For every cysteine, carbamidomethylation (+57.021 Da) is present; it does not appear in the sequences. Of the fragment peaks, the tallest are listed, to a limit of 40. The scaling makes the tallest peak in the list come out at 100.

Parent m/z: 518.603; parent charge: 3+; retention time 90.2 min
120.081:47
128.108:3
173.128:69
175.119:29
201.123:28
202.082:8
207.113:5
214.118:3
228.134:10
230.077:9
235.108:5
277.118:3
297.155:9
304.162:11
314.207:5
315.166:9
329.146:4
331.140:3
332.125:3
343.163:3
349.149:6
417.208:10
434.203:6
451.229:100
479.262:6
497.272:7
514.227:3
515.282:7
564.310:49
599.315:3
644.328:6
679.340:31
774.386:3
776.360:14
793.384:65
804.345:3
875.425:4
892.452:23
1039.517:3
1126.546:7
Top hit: SILNSFVNDIFER
Match probability: 99%
PTMs: none; Calculated mass: 1552.7886 Da; Share of listed intensity explained: 94%; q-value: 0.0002; Precursor neutral mass: 1552.787 Da
Explained peaks: 451.229: y3+, 173.128: a2+, 793.384: y6+, 564.310: y4+, 120.081: imm(F), 679.340: y5+, 175.119: y1+, 201.123: b2+, 892.452: y7+, 776.360: y6-NH3+, 304.162: y2+, 228.134: internal-LN, 315.166: internal-LNS, 230.077: internal-ND, 297.155: internal-LNS-H2O, 202.082: internal-NS, 515.282: b5+, 497.272: b5-H2O+, 1126.546: y9+, 349.149: internal-NSF, 434.203: y3-NH3+, 207.113: internal-SF-CO, 314.207: b3+, 235.108: internal-SF, 329.146: internal-VND, 875.425: y7-NH3+, 1039.517: y8+, 331.140: internal-NSF-H2O, 343.163: internal-NDI, 277.118: internal-FE, 214.118: internal-VN

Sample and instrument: Sample species: Sordaria macrospora. Proteins were digested with trypsin.